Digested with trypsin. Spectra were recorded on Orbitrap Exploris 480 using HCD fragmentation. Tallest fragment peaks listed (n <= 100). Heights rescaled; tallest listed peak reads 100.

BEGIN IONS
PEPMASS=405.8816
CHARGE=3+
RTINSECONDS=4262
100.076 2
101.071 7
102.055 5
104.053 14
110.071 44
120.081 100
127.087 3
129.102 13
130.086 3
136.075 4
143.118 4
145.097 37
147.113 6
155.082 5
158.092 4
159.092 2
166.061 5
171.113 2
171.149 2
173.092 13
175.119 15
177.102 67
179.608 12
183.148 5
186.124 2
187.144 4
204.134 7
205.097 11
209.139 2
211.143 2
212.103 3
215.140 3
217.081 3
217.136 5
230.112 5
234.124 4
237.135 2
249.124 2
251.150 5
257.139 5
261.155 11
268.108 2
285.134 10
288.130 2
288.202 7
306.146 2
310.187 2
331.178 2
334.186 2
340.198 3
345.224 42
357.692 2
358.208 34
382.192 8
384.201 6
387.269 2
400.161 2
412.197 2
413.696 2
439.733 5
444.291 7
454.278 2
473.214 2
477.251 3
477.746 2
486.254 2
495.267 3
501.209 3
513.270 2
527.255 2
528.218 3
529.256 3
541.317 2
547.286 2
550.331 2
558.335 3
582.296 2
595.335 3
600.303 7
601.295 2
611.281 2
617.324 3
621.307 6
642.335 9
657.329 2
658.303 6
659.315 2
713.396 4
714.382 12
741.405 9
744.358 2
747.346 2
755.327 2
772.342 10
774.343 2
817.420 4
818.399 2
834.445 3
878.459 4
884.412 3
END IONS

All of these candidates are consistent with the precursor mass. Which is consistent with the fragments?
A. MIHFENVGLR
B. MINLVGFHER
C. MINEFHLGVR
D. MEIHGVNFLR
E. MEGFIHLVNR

Answer: A (MIHFENVGLR).

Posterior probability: 99%
Fragment ions:
- 175.12: y1
- 288.20: y2
- 345.22: y3
- 444.29: y4
- 558.34: y5
- 834.45: y7
- 486.25: y8++
- 382.19: b3
- 529.26: b4
- 658.30: b5
- 772.34: b6
- 158.09: y1-NH3
- 817.42: y7-NH3
- 477.25: y8-H2O++
- 477.75: y8-NH3++
- 755.33: b6-NH3
- 217.14: a2
- 528.22: internal HFEN
- 102.06: E immonium
- 104.05: M immonium
- 110.07: H immonium
- 120.08: F immonium
Probable co-eluting peptide: GFTATDFHVFHPGGK/4 at m/z 405.20, with y1 147.11, y2 204.13, b2 205.10, y3 261.16, b3 306.15, y4 358.21, y5 495.27, y6 642.34, y7 741.41, y8 878.46